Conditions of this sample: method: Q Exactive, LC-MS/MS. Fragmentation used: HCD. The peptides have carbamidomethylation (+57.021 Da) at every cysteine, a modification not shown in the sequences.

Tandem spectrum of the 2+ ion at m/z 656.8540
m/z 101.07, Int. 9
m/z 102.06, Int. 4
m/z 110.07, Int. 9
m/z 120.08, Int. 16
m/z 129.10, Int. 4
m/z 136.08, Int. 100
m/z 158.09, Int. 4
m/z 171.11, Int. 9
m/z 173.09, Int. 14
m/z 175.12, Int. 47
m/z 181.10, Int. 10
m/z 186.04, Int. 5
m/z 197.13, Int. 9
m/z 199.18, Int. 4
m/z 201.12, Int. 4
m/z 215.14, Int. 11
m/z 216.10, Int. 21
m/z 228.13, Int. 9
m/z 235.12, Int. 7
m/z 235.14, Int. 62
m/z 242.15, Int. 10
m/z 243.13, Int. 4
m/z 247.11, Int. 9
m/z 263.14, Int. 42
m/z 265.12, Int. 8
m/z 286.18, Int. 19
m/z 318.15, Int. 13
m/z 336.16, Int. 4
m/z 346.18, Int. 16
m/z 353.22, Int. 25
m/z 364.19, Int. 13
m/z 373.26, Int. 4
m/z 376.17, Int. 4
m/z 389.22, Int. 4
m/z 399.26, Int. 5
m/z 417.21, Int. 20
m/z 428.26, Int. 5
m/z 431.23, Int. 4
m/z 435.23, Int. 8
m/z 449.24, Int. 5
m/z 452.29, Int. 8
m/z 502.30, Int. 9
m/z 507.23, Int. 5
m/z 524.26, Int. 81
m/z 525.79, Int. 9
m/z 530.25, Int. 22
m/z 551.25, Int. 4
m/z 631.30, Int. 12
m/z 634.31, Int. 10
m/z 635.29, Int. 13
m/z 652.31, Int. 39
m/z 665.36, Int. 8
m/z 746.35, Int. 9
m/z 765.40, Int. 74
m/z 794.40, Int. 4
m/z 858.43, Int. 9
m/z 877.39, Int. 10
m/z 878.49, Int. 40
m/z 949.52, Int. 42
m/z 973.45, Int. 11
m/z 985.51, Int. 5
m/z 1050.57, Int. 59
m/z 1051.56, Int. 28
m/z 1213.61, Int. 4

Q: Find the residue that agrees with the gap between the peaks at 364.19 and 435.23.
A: It works out to 71.04, which fits alanine (A) (residue mass 71.04).

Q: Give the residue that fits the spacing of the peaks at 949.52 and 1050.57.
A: The gap amounts to 101.05; the matching residue is threonine (T) at residue mass 101.05.

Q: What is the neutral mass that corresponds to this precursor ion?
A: M = (m/z − 1.00728) × 2 = 1311.693 Da.

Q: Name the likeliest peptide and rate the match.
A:
1. VYTALLQPHDR: confident

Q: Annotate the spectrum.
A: immonium Y (136.08), y4 (524.26), y6 (765.40), a2 (235.14), y9 (1050.57), y1 (175.12), b2 (263.14), y8 (949.52), y7 (878.49), y5 (652.31), b4-H2O (417.21), internal TAL (286.18), b3-H2O (346.18), internal TA (173.09), b3 (364.19), y5-NH3 2+ (318.15), y5-NH3 (635.29), internal LQ (242.15), y5-H2O (634.31), internal YT-H2O (247.11), immonium Q (101.07), immonium H (110.07), y9 2+ (525.79), internal LLQP (452.29), internal YT (265.12), b4 (435.23), internal PH (235.12), internal YTAL (449.24), y4-NH3 (507.23), internal TALL (399.26), internal YTA (336.16), y1-NH3 (158.09), y7-NH3 2+ (431.23)